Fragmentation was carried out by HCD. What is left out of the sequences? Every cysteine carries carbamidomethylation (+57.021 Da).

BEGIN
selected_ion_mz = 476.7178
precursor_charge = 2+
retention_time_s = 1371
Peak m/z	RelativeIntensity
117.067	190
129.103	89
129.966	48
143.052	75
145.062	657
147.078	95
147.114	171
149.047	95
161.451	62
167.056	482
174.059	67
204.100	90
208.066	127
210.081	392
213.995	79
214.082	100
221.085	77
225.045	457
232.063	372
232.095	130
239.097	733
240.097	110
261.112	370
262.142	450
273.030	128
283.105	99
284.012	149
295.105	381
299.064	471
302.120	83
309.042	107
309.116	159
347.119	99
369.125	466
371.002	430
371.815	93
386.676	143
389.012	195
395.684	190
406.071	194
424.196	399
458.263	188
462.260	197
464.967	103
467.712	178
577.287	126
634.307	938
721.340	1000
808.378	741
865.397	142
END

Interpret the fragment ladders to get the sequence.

The neutral mass of the precursor (m/z 476.7178, 2+) is 951.421 Da.

The y series is read from the C-terminus and starts from water plus a proton (19.018):
y1 147.114: +128.096 = K
y2 262.142: +115.028 = D
y4 462.260: +200.118 = a mass that would fit L/I + S, or T + V
y5 577.287: +115.027 = D
y6 634.307: +57.020 = G
y7 721.340: +87.033 = S
y8 808.378: +87.038 = S
y9 865.397: +57.019 = G
What is left from the last y ion to MH+: 87.03 = S

b series, reading in from the N-terminus, initial value a proton (1.007):
b2 145.062: +144.055 = a mass that would fit G + S
b3 232.095: +87.033 = S

These singly charged ions give only part of the sequence: SGSSGD[gap 200.118]DK.

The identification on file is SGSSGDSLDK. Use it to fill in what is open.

The gap of 200.118 is SL, calculated 200.116.
Calculated mass 951.415 Da; observed 951.421 Da.

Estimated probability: 99%
Annotation: 721.340 = y7, 634.307 = y6, 808.378 = y8, 145.062 = b2, 262.142 = y2, 424.196 = y9-H2O^2, 462.260 = y4, 117.067 = a2, 395.684 = y8-H2O^2, 467.712 = parent-H2O^2, 147.114 = y1, 865.397 = y9, 232.095 = b3, 577.287 = y5, 214.082 = b3-H2O, 347.119 = internal SSGD, 204.100 = a3, 129.103 = y1-H2O